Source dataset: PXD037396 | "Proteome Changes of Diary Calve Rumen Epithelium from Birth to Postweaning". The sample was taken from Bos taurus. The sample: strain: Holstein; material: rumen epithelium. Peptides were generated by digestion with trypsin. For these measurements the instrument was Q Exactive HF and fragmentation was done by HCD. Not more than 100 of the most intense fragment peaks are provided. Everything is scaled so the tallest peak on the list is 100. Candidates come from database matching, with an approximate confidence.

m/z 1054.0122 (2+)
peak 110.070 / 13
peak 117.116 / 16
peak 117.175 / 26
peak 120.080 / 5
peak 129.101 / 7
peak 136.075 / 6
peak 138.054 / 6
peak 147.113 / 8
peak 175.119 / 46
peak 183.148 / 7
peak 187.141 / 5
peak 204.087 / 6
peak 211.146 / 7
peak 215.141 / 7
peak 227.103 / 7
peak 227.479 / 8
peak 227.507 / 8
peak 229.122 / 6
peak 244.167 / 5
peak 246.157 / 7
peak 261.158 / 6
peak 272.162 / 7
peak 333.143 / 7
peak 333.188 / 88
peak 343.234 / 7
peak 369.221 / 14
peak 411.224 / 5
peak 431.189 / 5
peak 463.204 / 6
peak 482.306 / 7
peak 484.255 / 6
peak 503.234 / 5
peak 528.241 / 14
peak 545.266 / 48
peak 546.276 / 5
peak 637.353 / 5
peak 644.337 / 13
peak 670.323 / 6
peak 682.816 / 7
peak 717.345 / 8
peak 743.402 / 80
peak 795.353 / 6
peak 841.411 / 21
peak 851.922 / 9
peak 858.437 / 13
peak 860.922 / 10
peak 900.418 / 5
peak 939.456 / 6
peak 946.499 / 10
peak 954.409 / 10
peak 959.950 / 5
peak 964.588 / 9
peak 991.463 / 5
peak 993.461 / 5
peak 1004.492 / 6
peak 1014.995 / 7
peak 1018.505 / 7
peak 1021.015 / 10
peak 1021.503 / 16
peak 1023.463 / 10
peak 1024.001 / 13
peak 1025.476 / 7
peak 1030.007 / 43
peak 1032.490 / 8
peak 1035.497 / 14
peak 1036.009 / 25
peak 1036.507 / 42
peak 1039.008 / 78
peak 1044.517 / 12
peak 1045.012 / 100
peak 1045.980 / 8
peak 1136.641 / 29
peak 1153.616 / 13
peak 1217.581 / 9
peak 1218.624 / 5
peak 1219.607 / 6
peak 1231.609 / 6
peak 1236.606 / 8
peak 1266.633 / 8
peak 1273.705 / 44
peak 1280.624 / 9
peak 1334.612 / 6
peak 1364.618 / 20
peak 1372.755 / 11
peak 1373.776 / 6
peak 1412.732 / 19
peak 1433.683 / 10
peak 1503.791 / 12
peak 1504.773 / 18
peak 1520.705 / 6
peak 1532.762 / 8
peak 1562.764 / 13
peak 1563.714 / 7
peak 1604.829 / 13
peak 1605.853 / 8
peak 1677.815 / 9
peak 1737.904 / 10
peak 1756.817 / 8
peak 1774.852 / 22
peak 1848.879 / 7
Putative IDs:
#1 VASESISLEVPVDVVPDSAR and a calcium ion in place of two protons (+37.947 Da), position not fixed by the fragments, 90%
Protein: Alpha-2-macroglobulin like 1 (A2ML1, F1MB32) | Protein's organism: Bos taurus
Annotated peaks:
- y1, 175.119
- y2, 246.157
- y3, 333.188
- int(VPVD), 411.224
- y4-17, 431.189
- y5-17, 528.241
- y5, 545.266
- y6, 644.337
- y13(2+), 717.345
- y7, 743.402
- y8-17, 841.411
- y16-18(2+), 851.922
- y8, 858.437
- y16(2+), 860.922
- b9, 954.409
- y18-18(2+), 959.950
- y19(2+), 1004.492
- prec-18(2+), 1045.012
- y11, 1153.616
- b12-18, 1231.609
- b13, 1364.618
- y13, 1433.683
- y14, 1520.705
- b15, 1562.764
- b17-18, 1756.817
- b17, 1774.852